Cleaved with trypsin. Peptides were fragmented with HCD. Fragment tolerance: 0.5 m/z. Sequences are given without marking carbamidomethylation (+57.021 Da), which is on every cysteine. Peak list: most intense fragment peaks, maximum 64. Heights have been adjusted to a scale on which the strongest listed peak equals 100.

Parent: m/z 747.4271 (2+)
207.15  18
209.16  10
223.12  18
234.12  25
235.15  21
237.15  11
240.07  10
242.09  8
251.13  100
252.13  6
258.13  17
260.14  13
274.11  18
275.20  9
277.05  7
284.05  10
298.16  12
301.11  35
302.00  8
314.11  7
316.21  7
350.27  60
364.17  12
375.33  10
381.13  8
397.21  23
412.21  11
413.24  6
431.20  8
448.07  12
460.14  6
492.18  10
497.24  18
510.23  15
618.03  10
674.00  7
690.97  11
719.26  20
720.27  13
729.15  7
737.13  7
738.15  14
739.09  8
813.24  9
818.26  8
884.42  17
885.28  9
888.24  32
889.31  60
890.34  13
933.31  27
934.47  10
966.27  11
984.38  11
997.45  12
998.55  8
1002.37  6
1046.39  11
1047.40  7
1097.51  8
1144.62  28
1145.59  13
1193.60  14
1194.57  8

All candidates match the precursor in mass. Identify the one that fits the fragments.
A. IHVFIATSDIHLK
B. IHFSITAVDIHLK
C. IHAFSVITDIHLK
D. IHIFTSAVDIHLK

The answer is IHVFIATSDIHLK, option A.

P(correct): 99%
Marked peaks: 223.12 a2, 242.09 y2-H2O, 251.13 b2, 260.14 y2, 350.27 b3, 397.21 y3, 497.24 b4, 510.23 y4, 690.97 y12++, 884.42 y8, 885.28 y8 13C, 984.38 b9, 997.45 y9, 998.55 y9 13C, 1097.51 b10, 1144.62 y10, 1145.59 y10 13C